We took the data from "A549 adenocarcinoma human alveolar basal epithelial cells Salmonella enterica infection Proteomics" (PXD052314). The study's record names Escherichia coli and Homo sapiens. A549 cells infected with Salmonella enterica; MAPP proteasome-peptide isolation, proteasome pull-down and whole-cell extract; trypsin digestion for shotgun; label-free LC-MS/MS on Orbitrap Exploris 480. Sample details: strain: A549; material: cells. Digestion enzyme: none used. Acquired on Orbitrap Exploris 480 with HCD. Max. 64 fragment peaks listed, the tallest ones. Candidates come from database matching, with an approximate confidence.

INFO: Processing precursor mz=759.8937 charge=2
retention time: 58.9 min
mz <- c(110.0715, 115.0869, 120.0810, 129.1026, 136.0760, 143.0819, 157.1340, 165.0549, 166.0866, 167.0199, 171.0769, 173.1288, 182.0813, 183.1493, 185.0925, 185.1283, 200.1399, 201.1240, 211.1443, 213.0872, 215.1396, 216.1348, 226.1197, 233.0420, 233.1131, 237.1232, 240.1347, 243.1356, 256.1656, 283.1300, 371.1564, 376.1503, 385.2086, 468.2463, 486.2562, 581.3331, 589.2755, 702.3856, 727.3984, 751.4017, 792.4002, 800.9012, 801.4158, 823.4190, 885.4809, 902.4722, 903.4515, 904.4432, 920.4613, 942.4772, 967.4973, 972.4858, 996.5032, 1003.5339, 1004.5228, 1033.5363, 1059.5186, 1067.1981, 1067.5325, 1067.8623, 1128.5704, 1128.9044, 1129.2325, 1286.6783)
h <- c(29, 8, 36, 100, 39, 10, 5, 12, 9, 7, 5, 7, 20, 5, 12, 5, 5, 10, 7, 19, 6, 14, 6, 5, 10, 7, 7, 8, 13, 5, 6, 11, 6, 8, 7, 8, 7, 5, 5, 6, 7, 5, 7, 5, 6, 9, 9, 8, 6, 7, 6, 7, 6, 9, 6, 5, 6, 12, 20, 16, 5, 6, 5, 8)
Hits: {"AALETIQNMSKVVD": 0.99}
Modifications: none
Formula: C64H111N17O23S
Monoisotopic mass: 1517.7759 Da
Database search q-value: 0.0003
Protein's organism: Homo sapiens
Order not fixed by the main ion series: I6-Q7, N8-M9, K11-V12, V13-D14
Explained peaks: 115.0869 (a2), 143.0819 (b2), 233.1131 (y2), 256.1656 (b3), 385.2086 (b4), 468.2463 (b5-H2O), 486.2562 (b5), 581.3331 (b6-H2O), 727.3984 (b7), 792.4002 (y7), 972.4858 (b9), 1033.5363 (y9), 1059.5186 (b10), 1286.6783 (b12)